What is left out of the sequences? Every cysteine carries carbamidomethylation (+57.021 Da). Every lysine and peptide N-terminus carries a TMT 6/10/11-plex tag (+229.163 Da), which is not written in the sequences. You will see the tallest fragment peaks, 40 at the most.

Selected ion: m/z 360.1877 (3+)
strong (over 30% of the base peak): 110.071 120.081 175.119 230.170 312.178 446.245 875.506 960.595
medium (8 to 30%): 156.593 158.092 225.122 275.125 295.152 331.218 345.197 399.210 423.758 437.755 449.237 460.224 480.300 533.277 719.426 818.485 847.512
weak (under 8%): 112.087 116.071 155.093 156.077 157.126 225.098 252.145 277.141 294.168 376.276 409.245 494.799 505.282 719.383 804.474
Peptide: TDSFSHR, probability 98%
Theoretical neutral mass: 1077.5406 Da
Share of listed intensity explained: 62%
Taxon: Homo sapiens
Order taken from the database: none
What each peak is: 175.119 is y1, 312.178 is y2, 156.593 is y2²⁺, 399.210 is y3, 331.218 is b1, 446.245 is b2, 533.277 is b3, 158.092 is y1-NH3, 294.168 is y2-H2O, 295.152 is y2-NH3, 505.282 is a3, 225.098 is SH internal, 110.071 is imm(H), 112.087 is imm(R-NH3), 120.081 is imm(F), 230.170 is whole tag

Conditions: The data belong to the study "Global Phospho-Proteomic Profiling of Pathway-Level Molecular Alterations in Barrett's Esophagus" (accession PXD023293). Organism of origin: Homo sapiens. Conditions of this sample: material: esophageal biopsy; multiplexed: Barrett's esophagus, paired adjacent normal and non-Barrett's control biopsies. Proteolysis was carried out with trypsin. The instrument was Q Exactive HF-X. Multiply charged fragments may be listed at their singly charged m/z, since the data were charge-deconvoluted.